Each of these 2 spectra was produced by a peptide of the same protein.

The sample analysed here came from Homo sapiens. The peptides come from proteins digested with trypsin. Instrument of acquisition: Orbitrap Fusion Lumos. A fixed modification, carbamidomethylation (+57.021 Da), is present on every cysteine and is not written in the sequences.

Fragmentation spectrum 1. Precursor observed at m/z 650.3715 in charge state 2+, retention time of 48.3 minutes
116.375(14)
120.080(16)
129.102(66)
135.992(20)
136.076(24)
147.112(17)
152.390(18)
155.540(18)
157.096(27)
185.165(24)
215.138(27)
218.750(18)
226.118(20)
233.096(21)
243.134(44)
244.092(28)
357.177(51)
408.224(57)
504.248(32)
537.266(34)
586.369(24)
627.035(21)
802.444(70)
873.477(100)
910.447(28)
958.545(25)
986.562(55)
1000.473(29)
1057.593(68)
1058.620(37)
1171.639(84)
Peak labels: 586.369 y(5), 802.444 y(7) +SE, 873.477 y(8) +A, 986.562 y(9) +L, 1057.593 y(10) +A, 1171.639 y(11) +N, 226.118 b(2)-NH3
Match: KNALASEIQGLR (firm)

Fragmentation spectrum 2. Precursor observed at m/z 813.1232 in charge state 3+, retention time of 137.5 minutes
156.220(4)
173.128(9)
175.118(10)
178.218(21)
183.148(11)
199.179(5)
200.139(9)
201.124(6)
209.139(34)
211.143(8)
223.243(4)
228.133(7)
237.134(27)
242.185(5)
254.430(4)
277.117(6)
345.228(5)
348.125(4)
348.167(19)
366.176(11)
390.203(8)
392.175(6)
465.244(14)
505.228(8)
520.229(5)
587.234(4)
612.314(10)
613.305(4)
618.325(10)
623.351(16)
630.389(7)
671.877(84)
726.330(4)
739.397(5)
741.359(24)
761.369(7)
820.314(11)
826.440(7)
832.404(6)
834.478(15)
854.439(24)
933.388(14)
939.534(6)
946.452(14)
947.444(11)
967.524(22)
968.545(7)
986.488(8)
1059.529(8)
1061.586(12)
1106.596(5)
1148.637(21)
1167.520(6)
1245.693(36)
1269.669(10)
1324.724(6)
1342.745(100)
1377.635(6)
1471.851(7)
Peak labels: 175.118 y(1) +R, 345.228 y(3) +GL, 630.389 y(6) +SVV, 834.478 y(8) +GF, 1148.637 y(12), 1245.693 y(13) +P, 623.351 y(13)²⁺, 1342.745 y(14) +P, 671.877 y(14)²⁺, 237.134 b(2) +HV, 366.176 b(3) +E, 465.244 b(4) +V, 612.314 b(5) +F, 741.359 b(6) +E, 854.439 b(7) +L, 967.524 b(8) +L, 1324.724 y(14)-H2O, 348.167 b(3)-H2O, 209.139 a(2), 826.440 a(7), 939.534 a(8), 228.133 internal GGL, 242.185 internal LK, 277.117 internal FE, 390.203 internal FEL, 505.228 internal EVFE
Match: HVEVFELLKPPSGGLGFSVVGLR (firm)
Likely interfering peptide: HSTYDTDLFSPLLNAIQQGCR [z=3] - 520.229 y(4), 761.369 y(6), 820.314 b(7), 832.404 y(7), 933.388 b(8), 946.452 y(8), 1059.529 y(9), 1269.669 y(11), 1377.635 b(12)

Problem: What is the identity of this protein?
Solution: Multiple PDZ domain protein (MPDZ, O75970).